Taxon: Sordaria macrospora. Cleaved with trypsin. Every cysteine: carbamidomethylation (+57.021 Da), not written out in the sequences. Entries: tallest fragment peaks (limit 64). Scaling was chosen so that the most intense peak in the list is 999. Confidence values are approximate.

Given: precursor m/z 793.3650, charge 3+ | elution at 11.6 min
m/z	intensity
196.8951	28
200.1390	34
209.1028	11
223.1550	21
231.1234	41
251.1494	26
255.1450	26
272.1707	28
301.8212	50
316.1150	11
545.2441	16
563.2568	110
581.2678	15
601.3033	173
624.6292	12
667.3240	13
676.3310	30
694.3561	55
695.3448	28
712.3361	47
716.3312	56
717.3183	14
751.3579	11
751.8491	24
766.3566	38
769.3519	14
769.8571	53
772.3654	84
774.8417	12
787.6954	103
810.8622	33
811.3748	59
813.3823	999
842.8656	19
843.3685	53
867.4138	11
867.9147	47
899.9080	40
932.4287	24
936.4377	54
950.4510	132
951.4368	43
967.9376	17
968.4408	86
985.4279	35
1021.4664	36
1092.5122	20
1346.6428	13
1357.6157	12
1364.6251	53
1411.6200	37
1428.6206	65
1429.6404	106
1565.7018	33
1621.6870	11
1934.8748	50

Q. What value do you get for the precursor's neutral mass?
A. 2377.073 Da. Working: subtract the proton mass 1.00728 from the m/z, then multiply by 3.

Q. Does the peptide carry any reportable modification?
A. Reportable modification: yes; oxidation on M7.

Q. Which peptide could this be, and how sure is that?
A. EDAKHIM[Oxidation]GEATSAAHPDGSANPR
Reliability: 99%
Close rivals: none found

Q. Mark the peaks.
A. 813.3823 [y8] | 601.3033 [y6] | 950.4510 [y9] | 563.2568 [b5-H2O] | 787.6954 [parent-NH3+++] | 1428.6206 [b14] | 716.3312 [y7] | 694.3561 [b6] | 1934.8748 [y19] | 1411.6200 [b14-NH3] | 1021.4664 [y10] | 200.1390 [int(AK)] | 1565.7018 [b15] | 676.3310 [y14++] | 272.1707 [y2] | 251.1494 [int(HI)] | 255.1450 [y2-NH3] | 932.4287 [y9-H2O] | 223.1550 [int(HI-CO)] | 1092.5122 [y11] | 842.8656 [y17++] | 967.9376 [y19++] | 581.2678 [b5] | 769.3519 [y16++] | 667.3240 [y14-H2O++] | 1357.6157 [b13] | 774.8417 [b15-NH3++] | 209.1028 [int(AH)] | 316.1150 [b3]

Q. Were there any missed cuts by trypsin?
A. Yes; the enzyme missed 1, after K4.

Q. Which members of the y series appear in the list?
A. y2, y6, y7, y8, y9, y10, y11, y14, y16, y17 and y19.